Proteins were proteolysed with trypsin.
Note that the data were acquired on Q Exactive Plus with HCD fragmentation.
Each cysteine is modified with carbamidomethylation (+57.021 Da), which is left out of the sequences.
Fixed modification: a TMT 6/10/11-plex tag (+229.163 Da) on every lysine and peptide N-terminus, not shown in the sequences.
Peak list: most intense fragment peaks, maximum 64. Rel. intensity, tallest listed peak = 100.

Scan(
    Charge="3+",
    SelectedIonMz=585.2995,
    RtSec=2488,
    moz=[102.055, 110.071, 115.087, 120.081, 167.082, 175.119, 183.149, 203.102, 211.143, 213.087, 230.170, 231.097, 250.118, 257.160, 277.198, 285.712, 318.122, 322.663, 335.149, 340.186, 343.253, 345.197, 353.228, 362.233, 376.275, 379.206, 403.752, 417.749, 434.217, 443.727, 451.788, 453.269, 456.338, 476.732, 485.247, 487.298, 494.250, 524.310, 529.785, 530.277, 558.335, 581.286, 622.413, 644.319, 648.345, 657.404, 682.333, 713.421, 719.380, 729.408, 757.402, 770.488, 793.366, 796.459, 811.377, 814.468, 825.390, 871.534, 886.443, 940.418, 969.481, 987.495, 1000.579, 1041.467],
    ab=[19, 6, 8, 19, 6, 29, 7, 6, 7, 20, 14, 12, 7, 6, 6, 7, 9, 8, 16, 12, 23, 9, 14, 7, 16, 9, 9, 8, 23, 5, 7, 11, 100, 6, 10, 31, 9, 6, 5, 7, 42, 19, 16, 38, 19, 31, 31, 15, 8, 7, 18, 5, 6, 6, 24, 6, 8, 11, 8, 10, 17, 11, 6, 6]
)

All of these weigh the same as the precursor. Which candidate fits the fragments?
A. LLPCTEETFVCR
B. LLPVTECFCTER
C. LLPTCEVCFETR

Which one? A, LLPCTEETFVCR.

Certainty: confident, 99%
Assigned peaks:
- 456.34: b2
- 682.33: y5
- 175.12: y1
- 811.38: y6
- 343.25: b1
- 434.22: y3
- 102.06: imm E
- 120.08: imm F
- 581.29: y4
- 335.15: y2
- 713.42: b4
- 230.17: intact tag
- 940.42: y7
- 318.12: y2-NH3
- 1041.47: y8
- 814.47: b5
- 796.46: b5-H2O
- 793.37: y6-H2O